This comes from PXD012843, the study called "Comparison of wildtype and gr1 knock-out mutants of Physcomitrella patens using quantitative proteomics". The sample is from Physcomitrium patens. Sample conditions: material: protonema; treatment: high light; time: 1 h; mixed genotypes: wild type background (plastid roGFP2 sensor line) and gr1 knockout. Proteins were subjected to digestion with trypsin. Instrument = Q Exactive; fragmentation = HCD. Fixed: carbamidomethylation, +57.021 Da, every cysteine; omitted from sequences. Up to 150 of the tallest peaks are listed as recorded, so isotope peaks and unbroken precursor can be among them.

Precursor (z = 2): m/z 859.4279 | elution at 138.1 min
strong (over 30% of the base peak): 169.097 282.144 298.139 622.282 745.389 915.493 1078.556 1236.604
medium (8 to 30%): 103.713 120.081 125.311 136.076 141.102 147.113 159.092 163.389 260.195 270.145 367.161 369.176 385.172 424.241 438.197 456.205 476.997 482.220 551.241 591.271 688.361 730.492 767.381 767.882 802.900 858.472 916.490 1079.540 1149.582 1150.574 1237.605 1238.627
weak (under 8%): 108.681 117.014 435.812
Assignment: [Acetyl]-AAPAESAYGLGGNEQLK 0.99
Modified residues: acetylation on the N-terminus
Elemental formula: C74H116N20O27
Calculated monoisotopic mass: 1716.8319 Da
Mass error: +5.5 ppm
Backbone bonds with an ion: 11 of 16
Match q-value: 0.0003
Residues the ladder does not order: A4-E5, G9-L10, G12-Q15
Peaks accounted for:
- PAE internal, 298.139
- y9, 915.493
- y10, 1078.556
- y7, 745.389
- AP internal, 169.097
- y12, 1236.604
- b7-H2O, 622.282
- b3, 282.144
- y15^2, 767.381
- y6, 688.361
- y11, 1149.582
- AP-CO internal, 141.102
- y9 13C, 916.490
- PAES internal, 385.172
- y12 13C, 1237.605
- b5, 482.220
- APAE internal, 369.176
- y1, 147.113
- b6-H2O, 551.241
- y16^2, 802.900
- PAESA internal, 456.205
- imm. Y, 136.076
- y15^2 13C, 767.882
- y2, 260.195